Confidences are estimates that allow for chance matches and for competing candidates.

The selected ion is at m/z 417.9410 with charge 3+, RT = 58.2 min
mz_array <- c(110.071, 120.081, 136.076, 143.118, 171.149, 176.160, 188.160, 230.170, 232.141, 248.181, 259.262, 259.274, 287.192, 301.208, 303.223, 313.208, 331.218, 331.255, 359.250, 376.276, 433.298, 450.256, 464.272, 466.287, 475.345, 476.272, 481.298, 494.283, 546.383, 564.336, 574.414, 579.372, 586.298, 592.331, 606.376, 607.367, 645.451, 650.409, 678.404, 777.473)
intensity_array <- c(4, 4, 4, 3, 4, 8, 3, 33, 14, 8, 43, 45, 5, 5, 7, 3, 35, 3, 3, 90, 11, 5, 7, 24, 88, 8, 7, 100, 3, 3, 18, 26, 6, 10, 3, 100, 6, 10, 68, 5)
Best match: [+229.1629]-TYLAVVK[+229.1629]
Match probability: 0.99
Modifications: a TMT 6/10/11-plex tag on the N-terminus and a TMT 6/10/11-plex tag on K7; Calculated mass: 1250.8004 Da; Backbone bonds with an ion: 6 of 6; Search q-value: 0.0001; Source protein: PhoH-like protein (phoH, P46343); Residues: 144-150; Taxon: Bacillus subtilis; Neutral mass: 1250.801 Da; Residues whose order the peaks leave open: none
Ions assigned: 136.076 imm(Y) | 230.170 intact tag | 303.223 a_1 | 331.218 b_1 | 359.250 y_1-17 | 376.276 y_1 | 466.287 a_2 | 475.345 y_2 | 476.272 b_2-18 | 494.283 b_2 | 574.414 y_3 | 579.372 a_3 | 607.367 b_3 | 645.451 y_4 | 650.409 a_4 | 678.404 b_4 | 777.473 b_5

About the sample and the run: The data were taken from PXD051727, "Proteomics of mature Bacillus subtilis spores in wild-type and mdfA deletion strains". Sample from Bacillus subtilis PY79. The sample: strain: PY79; material: mature spores; extract: high pH reversed-phase peptide fraction; fraction: 6. Digest: trypsin. These spectra were measured on Orbitrap Fusion.